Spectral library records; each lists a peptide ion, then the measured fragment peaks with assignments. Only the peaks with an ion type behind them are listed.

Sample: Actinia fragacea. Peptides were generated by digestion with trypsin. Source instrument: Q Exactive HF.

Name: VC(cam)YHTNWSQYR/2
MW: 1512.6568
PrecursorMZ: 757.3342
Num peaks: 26
110.071 40 imm H
136.075 33 imm Y
159.091 10 imm W
175.118 26 y1
232.111 12 a2
239.113 10 internal HT
260.105 49 b2
273.133 13 internal YH-CO
301.128 22 internal YH
338.181 11 y2
532.232 17 a4
537.246 35 y8-H2O++
546.252 44 y8++
553.270 24 y4
560.227 13 b4
618.777 16 y9-H2O++
627.781 15 y9++
698.793 19 y10-H2O++
707.796 36 y10++
739.344 20 y5
748.327 32 precursor-H2O++
853.391 46 y6
936.427 10 y7-H2O
954.437 100 y7
1091.498 53 y8
1254.561 34 y9
Match confidence: 99%

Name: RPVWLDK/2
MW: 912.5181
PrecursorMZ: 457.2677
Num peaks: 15
129.102 94 y1-H2O
130.086 74 y1-NH3
147.112 100 y1
159.091 15 imm W
244.128 10 y2-H2O
262.138 50 y2
353.228 29 b3
375.222 10 y3
511.311 21 a4
539.306 61 b4
624.395 50 a5
652.389 38 b5
750.391 12 b6-NH3
757.421 11 y6
767.415 84 b6
Match confidence: 99%